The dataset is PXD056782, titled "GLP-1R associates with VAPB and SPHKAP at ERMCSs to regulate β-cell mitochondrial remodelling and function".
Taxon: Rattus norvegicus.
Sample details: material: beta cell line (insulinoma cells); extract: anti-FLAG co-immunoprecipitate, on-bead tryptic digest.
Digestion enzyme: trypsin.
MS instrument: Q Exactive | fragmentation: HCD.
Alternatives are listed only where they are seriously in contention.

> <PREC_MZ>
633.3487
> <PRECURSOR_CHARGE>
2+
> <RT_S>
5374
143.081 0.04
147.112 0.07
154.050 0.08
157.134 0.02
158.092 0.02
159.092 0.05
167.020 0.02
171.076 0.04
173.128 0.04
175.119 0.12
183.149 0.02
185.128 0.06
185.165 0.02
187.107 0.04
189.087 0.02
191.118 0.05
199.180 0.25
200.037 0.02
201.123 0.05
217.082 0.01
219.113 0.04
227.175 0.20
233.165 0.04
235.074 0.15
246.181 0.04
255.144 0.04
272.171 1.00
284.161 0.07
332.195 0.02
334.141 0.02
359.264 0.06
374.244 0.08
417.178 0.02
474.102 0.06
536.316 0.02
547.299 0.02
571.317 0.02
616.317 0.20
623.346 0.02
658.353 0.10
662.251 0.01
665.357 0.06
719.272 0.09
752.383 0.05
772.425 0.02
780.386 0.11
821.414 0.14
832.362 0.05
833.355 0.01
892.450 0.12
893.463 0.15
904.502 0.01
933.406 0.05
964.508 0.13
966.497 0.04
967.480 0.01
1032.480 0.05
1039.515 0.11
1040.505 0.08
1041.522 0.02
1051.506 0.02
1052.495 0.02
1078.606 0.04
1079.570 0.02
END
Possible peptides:
1) LLFAYSAIDPR [high, 99%]
Modified residues: none | Chemical formula: C60H92N14O16 | Theoretical neutral mass: 1264.6816 Da | Bonds covered: 7 of 10 | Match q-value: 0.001 | Precursor neutral mass: 1264.683 Da
Labelled peaks:
175.119	y1
272.171	y2
571.317	y5
658.353	y6
821.414	y7
892.450	y8
1039.515	y9
227.175	b2
374.244	b3
158.092	y1-NH3
255.144	y2-NH3
199.180	a2
157.134	int AI-CO
185.128	int AI
191.118	int FA-CO
219.113	int FA
332.195	int LFA